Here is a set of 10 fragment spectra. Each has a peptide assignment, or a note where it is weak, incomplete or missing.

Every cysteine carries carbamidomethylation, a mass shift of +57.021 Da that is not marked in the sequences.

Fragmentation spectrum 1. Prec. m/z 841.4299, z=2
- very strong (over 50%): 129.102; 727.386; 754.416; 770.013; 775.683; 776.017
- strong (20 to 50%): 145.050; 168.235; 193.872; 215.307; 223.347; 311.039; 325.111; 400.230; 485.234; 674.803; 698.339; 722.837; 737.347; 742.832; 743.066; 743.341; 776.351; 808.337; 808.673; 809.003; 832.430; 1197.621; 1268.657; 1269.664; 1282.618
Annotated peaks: none made
Proposed sequence: no peptide assigned

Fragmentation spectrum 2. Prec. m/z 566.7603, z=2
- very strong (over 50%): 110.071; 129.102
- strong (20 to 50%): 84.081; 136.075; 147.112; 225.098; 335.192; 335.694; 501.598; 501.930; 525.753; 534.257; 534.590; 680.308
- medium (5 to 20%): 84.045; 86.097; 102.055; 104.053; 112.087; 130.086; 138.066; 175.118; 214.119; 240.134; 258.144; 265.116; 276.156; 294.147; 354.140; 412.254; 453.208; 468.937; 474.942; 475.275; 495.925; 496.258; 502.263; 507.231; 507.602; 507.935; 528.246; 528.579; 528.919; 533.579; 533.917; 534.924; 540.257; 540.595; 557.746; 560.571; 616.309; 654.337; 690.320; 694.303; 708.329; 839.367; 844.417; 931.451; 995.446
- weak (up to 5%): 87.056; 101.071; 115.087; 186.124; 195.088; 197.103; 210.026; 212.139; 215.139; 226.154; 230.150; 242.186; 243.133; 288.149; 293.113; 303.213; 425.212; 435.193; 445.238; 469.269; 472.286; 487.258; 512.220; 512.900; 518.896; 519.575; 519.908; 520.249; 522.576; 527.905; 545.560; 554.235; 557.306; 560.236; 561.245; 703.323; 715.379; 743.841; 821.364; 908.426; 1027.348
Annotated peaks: 147.112 y1 +K, 294.147 y2 +M[Oxidation], 512.220 y4 +SM, 680.308 y6 +PA, 908.426 y8 +EV, 995.446 y9 +S, 225.098 b2 +HS, 354.140 b3 +E, 453.208 b4 +V, 708.329 b7 +PAS, 839.367 b8 +M, 129.102 y1-H2O, 130.086 y1-NH3, 230.150 y2-CH4SO, 616.309 y6-CH4SO, 715.379 y7-CH4SO, 844.417 y8-CH4SO, 931.451 y9-CH4SO, 435.193 b4-H2O, 690.320 b7-H2O, 821.364 b8-H2O, 197.103 a2, 425.212 a4, 84.045 immonium E-H2O, 84.081 immonium K-NH3, 102.055 immonium E, 104.053 immonium M, 110.071 immonium H
Proposed sequence: HSEVPASMM[Oxidation]K
Assignment confidence: 0.99
Modifications: oxidation on M9; Protein: LINE-1 type transposase domain-containing protein 1 (L1td1, Q587J6); Position in protein: 35-44

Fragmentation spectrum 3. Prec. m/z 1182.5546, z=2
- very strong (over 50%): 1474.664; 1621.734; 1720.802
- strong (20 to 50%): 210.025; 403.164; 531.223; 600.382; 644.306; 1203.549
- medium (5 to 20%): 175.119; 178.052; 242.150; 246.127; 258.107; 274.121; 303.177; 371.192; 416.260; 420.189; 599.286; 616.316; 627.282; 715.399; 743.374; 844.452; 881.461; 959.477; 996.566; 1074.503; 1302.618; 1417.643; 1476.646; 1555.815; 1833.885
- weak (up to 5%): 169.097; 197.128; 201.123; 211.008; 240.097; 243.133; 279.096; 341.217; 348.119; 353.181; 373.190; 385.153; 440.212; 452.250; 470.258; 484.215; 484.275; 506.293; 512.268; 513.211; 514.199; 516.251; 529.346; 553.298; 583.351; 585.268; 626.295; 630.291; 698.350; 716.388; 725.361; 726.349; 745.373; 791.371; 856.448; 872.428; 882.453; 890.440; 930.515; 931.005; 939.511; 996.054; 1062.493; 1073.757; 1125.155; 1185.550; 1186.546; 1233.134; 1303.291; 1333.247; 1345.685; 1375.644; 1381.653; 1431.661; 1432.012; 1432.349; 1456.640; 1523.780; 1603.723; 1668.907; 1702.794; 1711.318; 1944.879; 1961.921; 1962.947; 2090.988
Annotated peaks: 175.119 y1 +R, 303.177 y2 +Q, 416.260 y3 +L, 529.346 y4 +L, 600.382 y5 +A, 844.452 y7 +ED, 959.477 y8 +D, 1074.503 y9 +D, 1203.549 y10 +E, 1302.618 y11 +V, 1417.643 y12 +D, 1474.664 y13 +G, 1621.734 y14 +F, 1720.802 y15 +V, 1833.885 y16 +L, 2090.988 y18 +EQ, 274.121 b2 +CL, 403.164 b3 +E, 531.223 b4 +Q, 644.306 b5 +L, 743.374 b6 +V, 890.440 b7 +F, 1062.493 b9 +GD, 583.351 y5-NH3, 1456.640 y13-H2O, 1603.723 y14-H2O, 1702.794 y15-H2O, 385.153 b3-H2O, 513.211 b4-H2O, 514.199 b4-NH3, 626.295 b5-H2O, 627.282 b5-NH3, 725.361 b6-H2O, 726.349 b6-NH3, 872.428 b7-H2O, 246.127 a2, 616.316 a5, 240.097 internal-EQ-H2O, 242.150 internal-QL, 243.133 internal-LE, 258.107 internal-EQ, 341.217 internal-QLV, 353.181 internal-LEQ-H2O, 371.192 internal-LEQ, 470.258 internal-EQLV, 484.275 internal-LEQL
Proposed sequence: CLEQLVFGDVEDDEDALLQR
Assignment confidence: 0.99
Modifications: only the fixed ones; Protein: U3 small nucleolar RNA-associated protein 18 homolog (Utp18, Q5SSI6); Position in protein: 84-103

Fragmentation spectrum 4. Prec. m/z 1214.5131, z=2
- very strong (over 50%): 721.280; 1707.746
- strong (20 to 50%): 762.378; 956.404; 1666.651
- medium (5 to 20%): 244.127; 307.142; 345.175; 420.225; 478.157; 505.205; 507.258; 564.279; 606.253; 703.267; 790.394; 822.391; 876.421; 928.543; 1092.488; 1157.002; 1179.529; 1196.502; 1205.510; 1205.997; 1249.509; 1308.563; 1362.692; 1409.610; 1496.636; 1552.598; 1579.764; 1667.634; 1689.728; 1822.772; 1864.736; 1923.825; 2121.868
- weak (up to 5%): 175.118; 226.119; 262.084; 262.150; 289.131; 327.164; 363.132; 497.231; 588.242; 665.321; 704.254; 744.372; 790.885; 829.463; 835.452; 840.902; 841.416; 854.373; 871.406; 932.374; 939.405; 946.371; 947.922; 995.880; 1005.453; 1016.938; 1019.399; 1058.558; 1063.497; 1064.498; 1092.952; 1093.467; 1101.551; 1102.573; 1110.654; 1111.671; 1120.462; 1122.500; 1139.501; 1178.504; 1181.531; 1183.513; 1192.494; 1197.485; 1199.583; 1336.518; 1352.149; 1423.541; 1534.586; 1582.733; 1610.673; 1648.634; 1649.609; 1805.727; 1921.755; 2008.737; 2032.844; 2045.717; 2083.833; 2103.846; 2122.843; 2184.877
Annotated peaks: 307.142 y2 +CK, 420.225 y3 +L, 507.258 y4 +S, 564.279 y5 +G, 665.321 y6 +T, 762.378 y7 +P, 876.421 y8 +N, 1005.453 y9 +E, 1092.488 y10 +S, 1179.529 y11 +S, 1308.563 y12 +E, 1409.610 y13 +T, 1496.636 y14 +S, 1610.673 y15 +N, 1707.746 y16 +P, 854.373 y16^2+, 1822.772 y17 +D, 1923.825 y18 +T, 2083.833 y19 +C, 2184.877 y20 +T, 1092.952 y20^2+, 1157.002 y21^2+ +K, 244.127 b2 +DK, 345.175 b3 +T, 505.205 b4 +C, 606.253 b5 +T, 721.280 b6 +D, 932.374 b8 +PN, 1019.399 b9 +S, 1120.462 b10 +T, 1249.509 b11 +E, 1336.518 b12 +S, 1423.541 b13 +S, 1552.598 b14 +E, 1666.651 b15 +N, 1864.736 b17 +PT, 1921.755 b18 +G, 2121.868 b20 +SL, 289.131 y2-H2O, 744.372 y7-H2O, 1689.728 y16-H2O, 1805.727 y17-NH3, 226.119 b2-H2O, 327.164 b3-H2O, 588.242 b5-H2O, 703.267 b6-H2O, 704.254 b6-NH3, 1534.586 b14-H2O, 1648.634 b15-H2O, 1649.609 b15-NH3, 995.880 b19-H2O^2+, 2103.846 b20-H2O, 1205.510 prec-H2O^2+, 1205.997 prec-NH3^2+, 262.084 internal-TC, 363.132 internal-TCT, 478.157 internal-TCTD, 1093.467 y20^2+ iso1, 1667.634 b15 iso1, 2122.843 b20 iso1
Proposed sequence: DKTCTDPNSTESSENPTGSLCK
Assignment confidence: 0.99
Modifications: only the fixed ones; Protein: Formin-binding protein 4 (Fnbp4, Q6ZQ03); Position in protein: 660-681

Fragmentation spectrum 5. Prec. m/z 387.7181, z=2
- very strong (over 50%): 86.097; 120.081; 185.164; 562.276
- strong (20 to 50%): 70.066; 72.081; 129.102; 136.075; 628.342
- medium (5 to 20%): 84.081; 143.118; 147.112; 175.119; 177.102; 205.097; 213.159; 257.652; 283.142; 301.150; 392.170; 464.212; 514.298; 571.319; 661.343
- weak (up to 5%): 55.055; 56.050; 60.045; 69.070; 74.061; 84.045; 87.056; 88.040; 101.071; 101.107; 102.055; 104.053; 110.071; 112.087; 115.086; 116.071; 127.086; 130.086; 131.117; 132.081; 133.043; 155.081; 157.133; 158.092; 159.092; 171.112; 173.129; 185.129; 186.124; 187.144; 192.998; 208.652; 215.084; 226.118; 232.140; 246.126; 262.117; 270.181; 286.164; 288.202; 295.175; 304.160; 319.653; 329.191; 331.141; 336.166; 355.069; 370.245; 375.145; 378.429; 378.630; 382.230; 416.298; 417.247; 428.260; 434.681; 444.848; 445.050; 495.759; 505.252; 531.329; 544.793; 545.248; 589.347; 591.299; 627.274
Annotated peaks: 175.119 y1 +R, 232.140 y2 +G, 392.170 y3 +C, 505.252 y4 +L, 562.276 y5 +G, 661.343 y6 +V, 213.159 b2 +LV, 270.181 b3 +G, 158.092 y1-NH3, 375.145 y3-NH3, 545.248 y5-NH3, 185.164 a2, 143.118 internal-GL-CO, 171.112 internal-GL, 331.141 internal-GLC, 72.081 immonium V, 86.097 immonium L/I, 112.087 immonium R-NH3, 133.043 immonium C(cam)
Proposed sequence: LVGLCGR
Assignment confidence: 0.99
Modifications: only the fixed ones; Protein: Serine/threonine-protein kinase VRK3 (Vrk3, Q8K3G5); Position in protein: 393-399

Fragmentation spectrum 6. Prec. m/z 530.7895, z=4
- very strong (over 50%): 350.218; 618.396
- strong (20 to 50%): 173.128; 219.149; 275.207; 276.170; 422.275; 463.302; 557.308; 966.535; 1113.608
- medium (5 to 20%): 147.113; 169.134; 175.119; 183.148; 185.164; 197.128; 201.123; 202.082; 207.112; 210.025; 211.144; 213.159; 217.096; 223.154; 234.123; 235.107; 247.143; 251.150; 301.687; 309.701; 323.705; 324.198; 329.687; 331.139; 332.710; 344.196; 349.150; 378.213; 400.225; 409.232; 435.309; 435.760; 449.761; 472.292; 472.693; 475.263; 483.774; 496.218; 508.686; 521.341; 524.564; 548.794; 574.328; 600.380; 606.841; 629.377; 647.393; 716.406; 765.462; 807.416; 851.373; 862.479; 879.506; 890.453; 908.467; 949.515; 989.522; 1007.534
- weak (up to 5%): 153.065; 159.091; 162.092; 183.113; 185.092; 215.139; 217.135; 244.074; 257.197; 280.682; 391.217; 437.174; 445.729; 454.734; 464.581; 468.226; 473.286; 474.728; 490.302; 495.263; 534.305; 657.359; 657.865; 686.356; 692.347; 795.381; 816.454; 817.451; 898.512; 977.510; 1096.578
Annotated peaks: 147.113 y1 +K, 275.207 y2 +K, 422.275 y3 +F, 521.341 y4 +V, 618.396 y5 +P, 309.701 y5^2+, 765.462 y6 +F, 879.506 y7 +N, 966.535 y8 +S, 483.774 y8^2+, 1113.608 y9 +F, 557.308 y9^2+, 606.841 y10^2+ +V, 657.359 y11^2+ +T, 213.159 b2 +LV, 350.218 b3 +H, 463.302 b4 +L, 280.682 b5^2+ +P, 647.393 b6 +S, 324.198 b6^2+, 807.416 b7 +C, 908.467 b8 +T, 454.734 b8^2+, 1007.534 b9 +V, 257.197 y2-H2O, 862.479 y7-NH3, 949.515 y8-NH3, 475.263 y8-NH3^2+, 1096.578 y9-NH3, 548.794 y9-NH3^2+, 629.377 b6-H2O, 890.453 b8-H2O, 445.729 b8-H2O^2+, 989.522 b9-H2O, 495.263 b9-H2O^2+, 185.164 a2, 435.309 a4, 169.134 internal-PV-CO, 173.128 internal-TV-CO, 183.113 internal-TV-H2O, 183.148 internal-LP-CO, 185.092 internal-PS, 197.128 internal-PV, 201.123 internal-TV, 202.082 internal-SN, 207.112 internal-FS-CO, 211.144 internal-LP, 217.096 internal-FS-H2O, 219.149 internal-VF-CO, 223.154 internal-HL-CO, 235.107 internal-FS, 247.143 internal-VF, 251.150 internal-HL, 276.170 internal-FK, 331.139 internal-FSN-H2O, 344.196 internal-FPV, 349.150 internal-FSN, 472.292 internal-PVFK, 496.218 internal-FSNF, 657.865 y11^2+ iso1
Proposed sequence: LVHLPSCTVFSNFPVFKK
Assignment confidence: 0.99
Modifications: only the fixed ones; Protein: U3 small nucleolar RNA-associated protein 18 homolog (Utp18, Q5SSI6); Position in protein: 497-514

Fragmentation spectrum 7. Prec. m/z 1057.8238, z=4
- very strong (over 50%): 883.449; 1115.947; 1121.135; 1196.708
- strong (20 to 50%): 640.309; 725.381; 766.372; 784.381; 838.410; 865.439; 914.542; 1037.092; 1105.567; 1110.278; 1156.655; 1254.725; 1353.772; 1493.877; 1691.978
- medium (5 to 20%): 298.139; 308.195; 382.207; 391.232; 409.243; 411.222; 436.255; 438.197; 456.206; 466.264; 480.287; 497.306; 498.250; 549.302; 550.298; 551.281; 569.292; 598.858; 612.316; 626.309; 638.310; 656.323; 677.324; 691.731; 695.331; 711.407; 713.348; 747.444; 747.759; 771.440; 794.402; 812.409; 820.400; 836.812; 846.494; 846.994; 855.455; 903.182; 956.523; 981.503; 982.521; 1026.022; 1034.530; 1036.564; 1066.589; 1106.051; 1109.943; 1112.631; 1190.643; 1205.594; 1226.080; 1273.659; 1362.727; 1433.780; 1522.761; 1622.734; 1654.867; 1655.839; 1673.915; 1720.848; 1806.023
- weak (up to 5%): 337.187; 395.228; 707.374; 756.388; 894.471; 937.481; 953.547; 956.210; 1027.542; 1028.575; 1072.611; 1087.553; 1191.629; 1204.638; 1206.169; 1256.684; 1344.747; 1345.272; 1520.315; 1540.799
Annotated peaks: 409.243 y8^2+, 914.542 y9 +P, 1196.708 y12 +PGK, 598.858 y12^2+, 1493.877 y15 +PSI, 747.444 y15^2+, 1691.978 y17 +PT, 846.494 y17^2+, 1806.023 y18 +N, 1037.092 y21^2+ +PAV, 691.731 y21^3+, 1072.611 y22^2+ +A, 1121.135 y23^2+ +P, 747.759 y23^3+, 1156.655 y24^2+ +A, 771.440 y24^3+, 1254.725 y26^2+ +PV, 836.812 y26^3+, 1353.772 y28^2+ +PT, 1433.780 y29^2+ +C, 1115.947 y34^3+, 456.206 b5, 569.292 b6 +L, 656.323 b7 +S, 713.348 b8 +G, 784.381 b9 +A, 883.449 b10 +V, 1190.643 b13 +PPI, 1362.727 b15 +TA, 1522.761 b16 +C, 1720.848 b18 +PT, 1028.575 y21-NH3^2+, 1112.631 y23-NH3^2+, 438.197 b5-H2O, 551.281 b6-H2O, 638.310 b7-H2O, 695.331 b8-H2O, 766.372 b9-H2O, 865.439 b10-H2O, 756.388 a9, 855.455 a10, 298.139 internal-APE, 308.195 internal-PPI, 337.187 internal-APAP, 382.207 internal-PAVN, 395.228 internal-PTPV, 411.222 internal-PEAL, 436.255 internal-PVAPA, 466.264 internal-PTPVA, 480.287 internal-PPITA, 498.250 internal-PEALS, 550.298 internal-PAPAVN, 640.309 internal-PPITAC, 846.994 y17^2+ iso1, 1191.629 b13 iso1
Proposed sequence: SAPEALSGAVPPITACPTPVAPAPAVNPTPSIPGKPTATAAVKR
Assignment confidence: 0.99
Modifications: only the fixed ones; Protein: SURP and G-patch domain-containing protein 1 (Sugp1, Q8CH02); Position in protein: 336-379

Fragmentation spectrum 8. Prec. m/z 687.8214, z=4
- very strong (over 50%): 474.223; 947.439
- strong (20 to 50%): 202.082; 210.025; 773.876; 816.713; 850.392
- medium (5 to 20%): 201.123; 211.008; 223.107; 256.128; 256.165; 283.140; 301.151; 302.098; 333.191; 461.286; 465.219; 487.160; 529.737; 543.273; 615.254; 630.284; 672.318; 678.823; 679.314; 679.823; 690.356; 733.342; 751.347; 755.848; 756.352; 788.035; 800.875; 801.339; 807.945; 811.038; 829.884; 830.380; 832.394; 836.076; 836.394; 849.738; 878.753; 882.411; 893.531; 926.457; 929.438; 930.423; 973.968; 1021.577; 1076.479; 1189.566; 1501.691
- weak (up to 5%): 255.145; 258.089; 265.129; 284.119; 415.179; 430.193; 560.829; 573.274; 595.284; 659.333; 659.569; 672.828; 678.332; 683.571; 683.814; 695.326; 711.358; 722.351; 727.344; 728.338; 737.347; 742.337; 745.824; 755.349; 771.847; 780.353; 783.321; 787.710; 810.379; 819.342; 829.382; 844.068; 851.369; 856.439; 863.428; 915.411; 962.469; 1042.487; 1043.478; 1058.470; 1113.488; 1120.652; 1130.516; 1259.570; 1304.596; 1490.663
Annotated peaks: 333.191 y2 +WK, 461.286 y3 +K, 690.356 y5 +ND, 850.392 y6 +C, 947.439 y7 +P, 474.223 y7^2+, 1076.479 y8 +E, 1189.566 y9 +L, 595.284 y9^2+, 1304.596 y10 +D, 1490.663 y12 +DA, 745.824 y12^2+, 973.968 y16^2+, 1042.487 y17^2+ +H, 695.326 y17^3+, 733.342 y18^3+ +N, 787.710 y19^3+ +Y, 816.713 y20^3+ +S, 849.738 y21^3+ +V, 878.753 y22^3+ +S, 202.082 b2 +NS, 301.151 b3 +V, 1130.516 b10, 780.353 b14^2+, 832.394 y6-H2O, 929.438 y7-H2O, 930.423 y7-NH3, 465.219 y7-H2O^2+, 1058.470 y8-H2O, 529.737 y8-H2O^2+, 679.314 y11-H2O^2+, 800.875 y13-H2O^2+, 283.140 b3-H2O, 284.119 b3-NH3, 1113.488 b10-NH3, 678.332 b12-H2O^2+, 678.823 b12-NH3^2+, 771.847 b14-NH3^2+, 683.571 prec-NH3^4+, 258.089 internal-PC, 302.098 internal-DAD, 415.179 internal-DADL, 430.193 internal-KDAD, 487.160 internal-PCND, 615.254 internal-PCNDK, 801.339 internal-PCNDKW, 679.823 y11-H2O^2+ iso1, 683.814 prec-NH3^4+ iso1, 788.035 y19^3+ iso1
Proposed sequence: NSVSYNHTNIKDADLEPCNDKWK
Assignment confidence: 0.99
Modifications: only the fixed ones; Protein: BCLAF1 and THRAP3 family member 3 (Bclaf3, A2AG58); Position in protein: 366-388

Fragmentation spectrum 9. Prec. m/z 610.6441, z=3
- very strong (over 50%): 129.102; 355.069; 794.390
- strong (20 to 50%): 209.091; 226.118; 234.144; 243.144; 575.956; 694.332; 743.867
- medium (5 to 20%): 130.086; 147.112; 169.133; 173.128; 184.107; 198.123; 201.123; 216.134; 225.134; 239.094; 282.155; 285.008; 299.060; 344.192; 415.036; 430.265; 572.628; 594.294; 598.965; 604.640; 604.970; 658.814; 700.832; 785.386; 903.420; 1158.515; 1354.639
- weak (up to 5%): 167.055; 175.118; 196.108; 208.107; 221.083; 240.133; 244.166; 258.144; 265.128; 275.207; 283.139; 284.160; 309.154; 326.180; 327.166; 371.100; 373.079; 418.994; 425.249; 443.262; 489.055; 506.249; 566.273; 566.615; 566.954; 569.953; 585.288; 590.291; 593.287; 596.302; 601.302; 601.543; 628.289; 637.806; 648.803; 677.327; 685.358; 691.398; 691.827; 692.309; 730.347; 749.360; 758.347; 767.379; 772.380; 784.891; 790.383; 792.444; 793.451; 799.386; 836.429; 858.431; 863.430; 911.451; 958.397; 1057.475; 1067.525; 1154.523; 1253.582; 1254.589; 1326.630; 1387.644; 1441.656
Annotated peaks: 147.112 y1 +K, 234.144 y2 +S, 430.265 y4 +PV, 590.291 y5 +C, 677.327 y6 +S, 903.420 y8 +PE, 594.294 y10^2+ +QR, 658.814 y11^2+ +E, 694.332 y12^2+ +A, 743.867 y13^2+ +V, 794.390 y14^2+ +T, 858.431 y15^2+ +K, 572.628 y15^3+, 243.144 b2 +NK, 344.192 b3 +T, 443.262 b4 +V, 700.832 b12^2+, 749.360 b13^2+ +P, 129.102 y1-H2O, 130.086 y1-NH3, 216.134 y2-H2O, 585.288 y10-H2O^2+, 785.386 y14-H2O^2+, 225.134 b2-H2O, 226.118 b2-NH3, 326.180 b3-H2O, 327.166 b3-NH3, 425.249 b4-H2O, 691.827 b12-H2O^2+, 790.383 b14-NH3^2+, 604.640 prec-H2O^3+, 604.970 prec-NH3^3+, 173.128 internal-TV-CO, 201.123 internal-TV, 284.160 internal-PVS
Proposed sequence: NKTVAEQRPESCPVSK
Assignment confidence: 0.99
Modifications: only the fixed ones; Protein: CCAAT/enhancer-binding protein zeta (Cebpz, P53569); Position in protein: 142-157

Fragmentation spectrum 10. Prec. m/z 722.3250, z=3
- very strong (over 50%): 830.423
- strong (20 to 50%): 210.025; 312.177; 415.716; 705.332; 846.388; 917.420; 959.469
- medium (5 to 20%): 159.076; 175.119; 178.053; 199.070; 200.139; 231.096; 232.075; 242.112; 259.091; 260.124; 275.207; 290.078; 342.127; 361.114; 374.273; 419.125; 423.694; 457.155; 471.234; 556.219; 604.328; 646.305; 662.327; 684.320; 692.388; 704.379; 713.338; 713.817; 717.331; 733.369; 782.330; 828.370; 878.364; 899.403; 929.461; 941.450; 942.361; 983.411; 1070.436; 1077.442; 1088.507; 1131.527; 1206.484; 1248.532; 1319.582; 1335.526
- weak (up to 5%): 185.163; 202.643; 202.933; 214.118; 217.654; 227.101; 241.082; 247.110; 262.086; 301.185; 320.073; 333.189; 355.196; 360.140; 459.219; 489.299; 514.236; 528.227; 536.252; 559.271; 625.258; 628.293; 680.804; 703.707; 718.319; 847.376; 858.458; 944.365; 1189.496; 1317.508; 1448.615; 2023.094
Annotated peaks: 275.207 y2 +KK, 374.273 y3 +V, 489.299 y4 +D, 604.328 y5 +D, 733.369 y6 +E, 830.423 y7 +P, 415.716 y7^2+, 959.469 y8 +E, 1088.507 y9 +E, 1248.532 y10 +C, 1319.582 y11 +A, 1448.615 y12 +E, 983.411 y17^2+, 200.139 b2 +AK, 301.185 b3 +T, 559.271 b5 +EE, 646.305 b6 +S, 717.331 b7 +A, 846.388 b8 +E, 423.694 b8^2+, 917.420 b9 +A, 459.219 b9^2+, 1077.442 b10 +C, 1206.484 b11 +E, 1335.526 b12 +E, 941.450 y8-H2O, 471.234 y8-H2O^2+, 536.252 y9-NH3^2+, 628.293 b6-H2O, 828.370 b8-H2O, 899.403 b9-H2O, 1317.508 b12-H2O, 159.076 internal-SA, 227.101 internal-EP, 231.096 internal-TE, 232.075 internal-AC, 241.082 internal-EE-H2O, 259.091 internal-EE, 262.086 internal-CE-CO, 290.078 internal-CE, 342.127 internal-PED, 360.140 internal-TEE, 361.114 internal-EAC, 419.125 internal-CEE, 457.155 internal-PEDD, 556.219 internal-PEDDV, 684.320 internal-PEDDVK
Proposed sequence: AKTEESAEACEEPEDDVKK
Assignment confidence: 0.99
Modifications: only the fixed ones; Protein: ATP-dependent RNA helicase DDX18 (Ddx18, Q8K363); Position in protein: 129-147

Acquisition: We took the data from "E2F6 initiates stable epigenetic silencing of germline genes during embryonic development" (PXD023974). The sample comes from Mus musculus. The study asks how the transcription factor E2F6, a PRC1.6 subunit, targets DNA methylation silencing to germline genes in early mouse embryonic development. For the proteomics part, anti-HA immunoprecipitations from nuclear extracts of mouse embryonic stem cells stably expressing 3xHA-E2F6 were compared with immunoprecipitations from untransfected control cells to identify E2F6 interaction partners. Anti-HA microbead immunoprecipitation from 1 mg nuclear extract, SDS elution, methanol/ammonium acetate precipitation, trypsin digestion; nanoLC-MS/MS on EASY-nLC 1000 with Q Exactive Plus, 160 min gradient; Mascot/Proline identification, spectral count quantification. The mass spectrometer was Q Exactive Plus.